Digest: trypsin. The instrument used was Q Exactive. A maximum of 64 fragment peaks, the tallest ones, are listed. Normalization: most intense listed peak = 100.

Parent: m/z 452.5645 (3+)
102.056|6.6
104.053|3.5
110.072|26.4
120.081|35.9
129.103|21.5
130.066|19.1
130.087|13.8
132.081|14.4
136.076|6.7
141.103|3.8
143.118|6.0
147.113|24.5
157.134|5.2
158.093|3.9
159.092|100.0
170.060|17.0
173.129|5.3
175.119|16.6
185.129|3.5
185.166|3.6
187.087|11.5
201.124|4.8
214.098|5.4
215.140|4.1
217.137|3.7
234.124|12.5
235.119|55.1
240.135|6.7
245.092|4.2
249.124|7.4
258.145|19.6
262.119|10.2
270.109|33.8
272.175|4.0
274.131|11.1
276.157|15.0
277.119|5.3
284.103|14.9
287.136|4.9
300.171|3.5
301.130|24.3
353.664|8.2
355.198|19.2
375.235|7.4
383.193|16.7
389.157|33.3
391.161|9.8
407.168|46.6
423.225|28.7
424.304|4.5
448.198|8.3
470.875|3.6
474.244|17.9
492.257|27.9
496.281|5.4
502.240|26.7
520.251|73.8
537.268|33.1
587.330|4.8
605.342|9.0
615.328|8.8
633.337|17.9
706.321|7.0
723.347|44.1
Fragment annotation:
* 102.06 = Imm-E
* 110.07 = Imm-H
* 120.08 = Imm-F
* 129.10 = y_1-H2O
* 130.09 = y_1-NH3
* 147.11 = y_1
* 159.09 = Imm-W
* 234.12 = int(NF-CO)
* 235.12 = b_2
* 249.12 = int(FE-CO)
* 258.15 = y_2-H2O
* 262.12 = int(NF)
* 270.11 = int(PGD)
* 272.18 = int(LW-CO)
* 274.13 = b_3-H2O
* 276.16 = y_2
* 277.12 = int(FE)
* 300.17 = int(LW)
* 301.13 = int(WN)
* 353.66 = y_5-NH3++
* 383.19 = int(PGDI)
* 389.16 = b_4-H2O
* 391.16 = int(NFE)
* 407.17 = b_4
* 423.23 = y_3
* 448.20 = int(WNF)
* 492.26 = a_5
* 496.28 = int(PGDIL)
* 502.24 = b_5-H2O
* 520.25 = b_5
* 537.27 = y_4
* 605.34 = a_6
* 615.33 = b_6-H2O
* 633.34 = b_6
* 706.32 = y_5-NH3
* 723.35 = y_5
Leading candidate: HPGDILWNFEK (very high)
Precursor mass error: +3.5 ppm
Intensity explained: 79%
Cleavages seen: 8 of 10
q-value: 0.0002
Observed mass: 1354.672 Da